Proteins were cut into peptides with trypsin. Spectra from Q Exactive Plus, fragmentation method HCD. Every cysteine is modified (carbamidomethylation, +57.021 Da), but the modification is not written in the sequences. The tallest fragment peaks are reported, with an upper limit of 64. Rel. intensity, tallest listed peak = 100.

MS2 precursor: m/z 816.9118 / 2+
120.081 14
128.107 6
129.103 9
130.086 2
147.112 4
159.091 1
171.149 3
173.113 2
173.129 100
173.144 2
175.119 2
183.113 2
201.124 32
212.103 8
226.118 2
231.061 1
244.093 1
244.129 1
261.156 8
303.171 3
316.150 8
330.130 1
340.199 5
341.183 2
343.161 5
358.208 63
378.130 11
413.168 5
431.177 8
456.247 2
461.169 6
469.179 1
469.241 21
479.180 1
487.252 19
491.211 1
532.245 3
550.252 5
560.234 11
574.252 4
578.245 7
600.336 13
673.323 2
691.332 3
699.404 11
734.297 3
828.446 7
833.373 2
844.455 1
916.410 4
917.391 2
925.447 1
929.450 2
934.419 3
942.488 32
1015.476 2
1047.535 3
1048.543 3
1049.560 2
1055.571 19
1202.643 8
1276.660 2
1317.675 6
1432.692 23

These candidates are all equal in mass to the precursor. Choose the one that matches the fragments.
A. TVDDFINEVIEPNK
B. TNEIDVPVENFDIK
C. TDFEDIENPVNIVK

A. Looking at matched b and y ions, we get 18 for A, 1 for B and 1 for C.

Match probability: 99%
Identified fragments: 120.08 imm(F), 129.10 y1-H2O+, 130.09 y1-NH3+, 147.11 y1+, 173.13 a2+, 183.11 b2-H2O+, 201.12 b2+, 212.10 int(PN), 231.06 int(DD), 244.09 int(NE), 244.13 y2-NH3+, 261.16 y2+, 316.15 b3+, 330.13 int(VDD), 340.20 y3-H2O+, 341.18 y3-NH3+, 343.16 int(NEV), 358.21 y3+, 378.13 int(DDF), 413.17 b4-H2O+, 431.18 b4+, 456.25 int(INEV), 469.24 y4-H2O+, 487.25 y4+, 491.21 int(DDFI), 550.25 a5+, 560.23 b5-H2O+, 578.25 b5+, 600.34 y5+, 673.32 b6-H2O+, 691.33 b6+, 699.40 y6+, 828.45 y7+, 916.41 b8-H2O+, 917.39 b8-NH3+, 934.42 b8+, 942.49 y8+, 1015.48 b9-H2O+, 1055.57 y9+, 1202.64 y10+, 1317.68 y11+, 1432.69 y12+